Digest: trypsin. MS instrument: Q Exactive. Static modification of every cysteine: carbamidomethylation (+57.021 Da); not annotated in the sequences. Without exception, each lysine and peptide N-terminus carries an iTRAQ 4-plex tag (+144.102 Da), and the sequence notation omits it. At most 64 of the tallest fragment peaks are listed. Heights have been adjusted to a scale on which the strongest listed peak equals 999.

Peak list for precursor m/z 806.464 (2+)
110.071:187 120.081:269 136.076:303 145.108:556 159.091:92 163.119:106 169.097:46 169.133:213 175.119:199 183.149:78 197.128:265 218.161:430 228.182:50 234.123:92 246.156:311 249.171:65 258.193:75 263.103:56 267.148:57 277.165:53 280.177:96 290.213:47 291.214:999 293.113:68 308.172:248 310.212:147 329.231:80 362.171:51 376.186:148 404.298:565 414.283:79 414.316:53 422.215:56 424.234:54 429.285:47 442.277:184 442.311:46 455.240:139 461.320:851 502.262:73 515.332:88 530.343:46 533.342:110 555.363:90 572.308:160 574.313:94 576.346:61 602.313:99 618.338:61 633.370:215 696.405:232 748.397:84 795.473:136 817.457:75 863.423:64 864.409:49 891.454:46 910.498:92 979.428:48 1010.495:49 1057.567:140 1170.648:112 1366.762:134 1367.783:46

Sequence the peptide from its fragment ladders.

Precursor: m/z 806.464; charge: 2+; neutral mass: 1610.913 Da.

y series, reading in from the C-terminus, initial value water plus a proton (19.018):
y1 291.214: +272.196 = K(+144.10)
y2 404.298: +113.084 = L/I
y3 533.342: +129.044 = E
y4 696.405: +163.063 = Y
y5 795.473: +99.068 = V
y6 910.498: +115.025 = D
y7 1057.567: +147.069 = F
y8 1170.648: +113.081 = L/I
y10 1366.762: +196.114 = a gap consistent with P + V
Last y -> MH+ (whole peptide): 245.16 = T with the terminal +144.10

b series read N-terminus first; origin at a proton (1.007):
b1 246.156: +245.149 = T with the terminal +144.10
b3 442.277: +196.121 = a gap consistent with P + V
b4 555.363: +113.086 = L/I
b6 817.457: +262.094 = a gap consistent with D + F, or M + M

From these steps alone: T{196.121}LFDVYELK. Leu and Ile weigh the same, so both are written L.

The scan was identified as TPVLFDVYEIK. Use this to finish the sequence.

Gap 196.121 -> PV (196.121)
Peptide mass: 1610.916 Da (calculated).

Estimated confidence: 99%
Ions assigned:
ion	m/z
y1	291.21
y2	404.30
y3	533.34
y4	696.41
y5	795.47
y6	910.50
y7	1057.57
y8	1170.65
y10	1366.76
b1	246.16
b3	442.28
b4	555.36
b6	817.46
y3-H2O	515.33
a1	218.16
a3	414.28
internal PV-CO	169.13
internal PV	197.13
internal FD	263.10
internal YE	293.11
internal PVL	310.21
internal FDV	362.17
internal LFD	376.19
internal PVLFD	572.31
Imm-F	120.08
Imm-Y	136.08
tag ion	145.11